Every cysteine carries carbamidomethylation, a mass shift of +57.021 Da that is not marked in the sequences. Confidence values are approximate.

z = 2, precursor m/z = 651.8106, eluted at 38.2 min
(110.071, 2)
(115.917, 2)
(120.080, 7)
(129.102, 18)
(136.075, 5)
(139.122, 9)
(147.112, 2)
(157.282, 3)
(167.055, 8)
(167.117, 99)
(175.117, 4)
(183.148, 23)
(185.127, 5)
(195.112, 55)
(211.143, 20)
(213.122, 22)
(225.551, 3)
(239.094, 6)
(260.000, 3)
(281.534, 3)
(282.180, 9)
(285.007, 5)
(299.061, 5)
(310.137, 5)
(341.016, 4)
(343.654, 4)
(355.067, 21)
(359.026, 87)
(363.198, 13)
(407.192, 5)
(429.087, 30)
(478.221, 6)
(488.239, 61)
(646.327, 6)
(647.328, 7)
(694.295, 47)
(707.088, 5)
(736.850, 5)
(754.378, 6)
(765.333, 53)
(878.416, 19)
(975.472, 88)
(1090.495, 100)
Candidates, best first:
  (ac)-GLDPLASEDTSR	99%
Modifications: acetylation on the N-terminus | Precursor error: -2.5 ppm | Protein: Outer kinetochore KNL1 complex subunit ZWINT (ZWINT, O95229) | Location: 75-86 | Protein's organism: Homo sapiens | Measured neutral mass: 1301.607 Da
Peak assignments:
ion	m/z
y10	1090.495
y9	975.472
y9++	488.239
b2-H2O	195.112
y7	765.333
y6	694.295
PL-CO internal	183.148
b2	213.122
PL internal	211.143
y8	878.416
y3	363.198
PLA internal	282.180
y4	478.221
b4-H2O	407.192
a2	185.127
b3-H2O	310.137
y1	175.117

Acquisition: Sample from Homo sapiens. Digestion enzyme: trypsin. Ion dissociation was performed by HCD.